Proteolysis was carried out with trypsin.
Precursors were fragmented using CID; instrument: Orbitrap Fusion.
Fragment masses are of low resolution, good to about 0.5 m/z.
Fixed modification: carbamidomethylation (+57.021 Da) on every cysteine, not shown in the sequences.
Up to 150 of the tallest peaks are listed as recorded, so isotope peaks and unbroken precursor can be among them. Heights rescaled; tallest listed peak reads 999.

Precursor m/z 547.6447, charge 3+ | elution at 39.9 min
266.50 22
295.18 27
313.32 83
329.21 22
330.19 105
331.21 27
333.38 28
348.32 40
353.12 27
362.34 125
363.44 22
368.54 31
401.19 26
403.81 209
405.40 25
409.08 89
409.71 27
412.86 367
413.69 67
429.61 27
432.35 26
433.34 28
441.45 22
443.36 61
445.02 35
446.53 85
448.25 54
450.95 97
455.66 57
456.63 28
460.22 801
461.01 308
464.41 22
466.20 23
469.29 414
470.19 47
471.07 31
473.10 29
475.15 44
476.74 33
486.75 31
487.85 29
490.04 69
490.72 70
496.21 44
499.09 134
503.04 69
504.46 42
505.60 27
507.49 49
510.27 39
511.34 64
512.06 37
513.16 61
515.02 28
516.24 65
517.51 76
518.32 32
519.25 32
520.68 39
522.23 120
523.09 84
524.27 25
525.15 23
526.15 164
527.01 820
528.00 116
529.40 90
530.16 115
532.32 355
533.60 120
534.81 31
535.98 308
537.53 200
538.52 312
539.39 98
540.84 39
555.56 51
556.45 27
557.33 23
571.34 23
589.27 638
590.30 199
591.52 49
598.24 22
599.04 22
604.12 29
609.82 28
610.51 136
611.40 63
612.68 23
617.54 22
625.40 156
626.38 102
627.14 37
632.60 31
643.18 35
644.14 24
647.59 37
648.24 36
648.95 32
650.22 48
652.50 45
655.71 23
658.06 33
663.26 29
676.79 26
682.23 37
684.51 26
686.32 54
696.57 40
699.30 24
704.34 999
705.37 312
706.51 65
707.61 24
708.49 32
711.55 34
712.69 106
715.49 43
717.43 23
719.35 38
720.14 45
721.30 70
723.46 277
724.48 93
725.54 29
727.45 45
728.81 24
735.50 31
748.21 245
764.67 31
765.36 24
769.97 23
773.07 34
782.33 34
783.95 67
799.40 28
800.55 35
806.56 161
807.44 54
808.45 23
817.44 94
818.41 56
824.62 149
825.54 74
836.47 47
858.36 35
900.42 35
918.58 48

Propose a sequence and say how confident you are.
SARPVVITIDGPSGSGK
Chance of being right: 0.99

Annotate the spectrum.
532.32 = y6; 589.27 = y7; 704.34 = y8; 817.44 = y9; 460.22 = y10 2+; 511.34 = b5; 610.51 = b6; 723.46 = b7; 362.34 = b7 2+; 824.62 = b8; 412.86 = b8 2+; 469.29 = b9 2+; 527.01 = b10 2+; 748.21 = b16 2+; 330.19 = y4-H2O; 806.56 = b8-H2O; 403.81 = b8-H2O 2+; 590.30 = y7 isotope; 611.40 = b6 isotope; 705.37 = y8 isotope; 724.48 = b7 isotope; 807.44 = b8-H2O isotope; 818.41 = y9 isotope; 825.54 = b8 isotope

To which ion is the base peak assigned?
The peak at m/z 704.34 comes from y8, that is, the last 8 residues (DGPSGSGK), charge 1+.

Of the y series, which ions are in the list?
y6, y7, y8, y9 and y10.

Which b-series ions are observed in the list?
b5, b6, b7, b8, b9, b10 and b16.

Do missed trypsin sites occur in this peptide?
It has none.